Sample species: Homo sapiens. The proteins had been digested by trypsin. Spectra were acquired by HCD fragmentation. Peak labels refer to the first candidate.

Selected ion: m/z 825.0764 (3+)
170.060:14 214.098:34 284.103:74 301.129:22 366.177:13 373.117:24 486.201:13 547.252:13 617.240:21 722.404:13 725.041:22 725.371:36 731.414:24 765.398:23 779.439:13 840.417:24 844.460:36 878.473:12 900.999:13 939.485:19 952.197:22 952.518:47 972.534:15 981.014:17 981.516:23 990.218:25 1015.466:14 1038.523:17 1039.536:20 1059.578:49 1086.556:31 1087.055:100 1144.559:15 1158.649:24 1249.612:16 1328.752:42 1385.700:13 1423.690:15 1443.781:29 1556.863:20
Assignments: 1059.578 [y9] | 1158.649 [y10 +V] | 1328.752 [y12 +GL] | 1443.781 [y13 +D] | 1556.863 [y14 +I] | 844.460 [y15^2+ +M] | 900.999 [y16^2+ +L] | 981.014 [y17^2+ +C[+57.0215]] | 1038.523 [y18^2+ +D] | 1087.055 [y19^2+ +P] | 725.041 [y19^3+] | 301.129 [b2 +WN] | 284.103 [b2-NH3] | 373.117 [int. PDC[+57.0215]] | 486.201 [int. PDC[+57.0215]L] | 617.240 [int. PDC[+57.0215]LM] | 725.371 [y19^3+ 13C] | 981.516 [y17^2+ 13C]
Best candidate: WNPDC[+57.0215]LMIDGLVSQLGERIEK
Conf.: 99%
Lower-ranked matches: -
Calculated monoisotopic mass: 2472.2141 Da
Error: -2.7 ppm
Bonds covered: 10 of 20
Organism: Homo sapiens